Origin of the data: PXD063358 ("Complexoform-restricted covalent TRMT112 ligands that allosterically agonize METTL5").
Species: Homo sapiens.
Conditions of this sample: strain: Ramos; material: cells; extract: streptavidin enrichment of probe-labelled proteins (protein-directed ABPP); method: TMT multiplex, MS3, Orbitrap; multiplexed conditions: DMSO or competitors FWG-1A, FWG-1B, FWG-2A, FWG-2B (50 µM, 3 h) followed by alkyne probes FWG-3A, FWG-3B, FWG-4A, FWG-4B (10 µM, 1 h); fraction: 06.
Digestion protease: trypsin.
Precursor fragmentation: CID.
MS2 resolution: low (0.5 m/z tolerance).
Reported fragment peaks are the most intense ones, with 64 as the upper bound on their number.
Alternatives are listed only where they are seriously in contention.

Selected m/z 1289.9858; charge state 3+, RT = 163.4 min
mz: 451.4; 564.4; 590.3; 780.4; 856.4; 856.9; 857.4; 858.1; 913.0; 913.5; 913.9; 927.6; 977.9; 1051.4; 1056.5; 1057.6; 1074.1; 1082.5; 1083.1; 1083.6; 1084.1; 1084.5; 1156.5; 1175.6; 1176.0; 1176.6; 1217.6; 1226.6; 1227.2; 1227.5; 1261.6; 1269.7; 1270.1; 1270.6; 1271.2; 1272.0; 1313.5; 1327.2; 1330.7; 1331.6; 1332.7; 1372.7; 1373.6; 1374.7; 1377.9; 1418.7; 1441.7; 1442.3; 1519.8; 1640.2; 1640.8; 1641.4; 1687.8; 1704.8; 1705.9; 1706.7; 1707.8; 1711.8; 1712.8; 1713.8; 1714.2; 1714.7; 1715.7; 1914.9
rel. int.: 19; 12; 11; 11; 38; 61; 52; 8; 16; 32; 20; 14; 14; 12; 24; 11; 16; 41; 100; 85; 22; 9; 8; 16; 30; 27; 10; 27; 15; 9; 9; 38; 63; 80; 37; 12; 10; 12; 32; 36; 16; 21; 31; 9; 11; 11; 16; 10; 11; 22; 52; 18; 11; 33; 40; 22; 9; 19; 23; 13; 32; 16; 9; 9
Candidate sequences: {"SELLFPSDVQTLSTGEPLELPELGC[Carbamidomethyl]VEM[Oxidation]TDLK[TMTpro]": "99%"}
Elemental formula: C163[13C]7H276N36[15N]2O59S2
Calculated monoisotopic mass: 3866.9382 Da
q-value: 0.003
Organism: Homo sapiens
Interpreted peaks: 451.4 is y1 | 564.4 is y2 | 590.3 is b5 | 780.4 is y4 | 856.9 is y12^2+ | 913.0 is y13^2+ | 927.6 is y5 | 1056.5 is y6 | 1057.6 is y6 iso1 | 1082.5 is y16^2+ | 1176.0 is y18^2+ | 1217.6 is b11 | 1226.6 is y19^2+ | 1270.1 is y20^2+ | 1330.7 is b12 | 1372.7 is y9 | 1640.2 is y27^2+ | 1704.8 is b16 | 1705.9 is b16 iso1 | 1711.8 is y12 | 1914.9 is b18